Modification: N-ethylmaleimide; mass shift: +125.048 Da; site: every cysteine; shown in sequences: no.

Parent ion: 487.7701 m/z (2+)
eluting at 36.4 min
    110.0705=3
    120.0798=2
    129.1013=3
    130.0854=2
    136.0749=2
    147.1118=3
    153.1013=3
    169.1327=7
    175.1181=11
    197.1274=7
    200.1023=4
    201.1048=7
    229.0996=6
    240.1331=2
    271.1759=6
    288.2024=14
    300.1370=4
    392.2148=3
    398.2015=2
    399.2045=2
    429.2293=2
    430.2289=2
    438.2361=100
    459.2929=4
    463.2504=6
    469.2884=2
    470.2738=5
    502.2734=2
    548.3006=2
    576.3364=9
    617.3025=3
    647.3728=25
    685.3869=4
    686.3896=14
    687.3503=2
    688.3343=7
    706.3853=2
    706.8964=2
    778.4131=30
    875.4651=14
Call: VPMAIATGSK
Est. probability: 99%
Modifications: none
Theoretical neutral mass: 973.5267 Da
Mass error: -1.0 ppm
Bonds covered: 7 of 9
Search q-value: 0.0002
Stretches of unproven order: T7-S9
Assignments: 129.1013 y1-H2O; 130.0854 y1-NH3; 147.1118 y1; 169.1327 a2; 197.1274 b2; 201.1048 internal-PM-CO; 229.0996 internal-PM; 300.1370 internal-PMA; 392.2148 y4; 399.2045 b4; 429.2293 y9-H2O++; 438.2361 y9++; 463.2504 y5; 576.3364 y6; 647.3728 y7; 778.4131 y8; 875.4651 y9

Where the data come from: Species listed for the study: Yarrowia lipolytica and Rhodotorula toruloides. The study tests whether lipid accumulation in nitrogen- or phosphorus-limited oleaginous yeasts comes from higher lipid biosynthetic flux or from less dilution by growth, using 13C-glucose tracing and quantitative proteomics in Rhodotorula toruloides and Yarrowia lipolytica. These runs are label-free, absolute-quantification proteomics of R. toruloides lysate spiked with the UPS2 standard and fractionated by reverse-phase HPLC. Sample conditions: strain: IFO0880; material: cells; method: label-free data-dependent acquisition, Orbitrap Fusion Lumos. The digest was prepared with trypsin. MS2 fragmentation method: HCD.